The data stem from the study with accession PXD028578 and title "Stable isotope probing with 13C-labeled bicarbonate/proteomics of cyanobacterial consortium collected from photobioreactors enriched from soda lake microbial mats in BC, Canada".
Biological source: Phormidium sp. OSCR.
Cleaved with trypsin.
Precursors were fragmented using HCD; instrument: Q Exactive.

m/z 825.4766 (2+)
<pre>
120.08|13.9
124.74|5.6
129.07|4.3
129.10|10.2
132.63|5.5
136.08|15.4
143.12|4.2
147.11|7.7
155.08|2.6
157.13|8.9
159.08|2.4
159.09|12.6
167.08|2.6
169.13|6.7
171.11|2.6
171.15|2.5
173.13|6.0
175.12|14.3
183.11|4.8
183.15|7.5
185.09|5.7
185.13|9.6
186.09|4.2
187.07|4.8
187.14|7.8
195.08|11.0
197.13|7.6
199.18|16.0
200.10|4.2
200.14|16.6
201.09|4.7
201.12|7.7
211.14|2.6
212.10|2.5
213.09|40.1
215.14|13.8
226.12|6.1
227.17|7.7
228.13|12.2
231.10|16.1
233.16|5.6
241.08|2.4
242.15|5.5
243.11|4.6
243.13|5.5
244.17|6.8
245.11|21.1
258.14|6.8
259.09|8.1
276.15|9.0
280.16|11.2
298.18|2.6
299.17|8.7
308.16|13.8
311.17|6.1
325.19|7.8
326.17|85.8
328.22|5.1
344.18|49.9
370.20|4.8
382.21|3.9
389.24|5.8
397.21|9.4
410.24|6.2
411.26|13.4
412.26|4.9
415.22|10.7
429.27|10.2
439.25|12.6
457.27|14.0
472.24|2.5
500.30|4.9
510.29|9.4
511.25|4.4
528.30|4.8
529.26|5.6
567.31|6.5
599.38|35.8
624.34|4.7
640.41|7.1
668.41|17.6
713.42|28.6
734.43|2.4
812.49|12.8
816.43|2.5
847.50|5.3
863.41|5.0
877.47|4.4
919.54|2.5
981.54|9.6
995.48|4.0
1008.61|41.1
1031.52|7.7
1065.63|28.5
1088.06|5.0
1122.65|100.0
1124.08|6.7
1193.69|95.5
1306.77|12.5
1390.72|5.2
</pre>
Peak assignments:
mz,ion
129.07,int. AG
129.10,y1-H2O+
147.11,y1+
155.08,int. GP
157.13,int. IA-CO
169.13,int. PV-CO
183.15,int. PL-CO
185.13,int. IA
186.09,int. AGG
187.14,int. TL-CO
197.13,int. PV
199.18,int. LI-CO
211.14,int. PL
212.10,int. NP
213.09,b2-H2O+
215.14,int. TL
227.17,int. LI
231.10,b2+
242.15,int. IAG
243.13,int. IE
258.14,y2-H2O+
276.15,y2+
299.17,int. IAGG
311.17,int. VNP
325.19,int. NPL
326.17,b3-H2O+
328.22,int. TLI
344.18,b3+
389.24,y3+
410.24,int. PVVN
429.27,a4+
439.25,b4-H2O+
457.27,b4+
500.30,a5+
510.29,b5-H2O+
528.30,b5+
567.31,b6-H2O+
599.38,y5+
624.34,b7-H2O+
713.42,y6+
812.49,y7+
1008.61,y9+
1065.63,y10+
1122.65,y11+
1193.69,y12+
1306.77,y13+
Matches:
  ETLIAGGPVVNPLIEK (prob. 50%)
  ETLIAGGPVVNPLLEK (prob. 50%)
Neutral mass: 1648.939 Da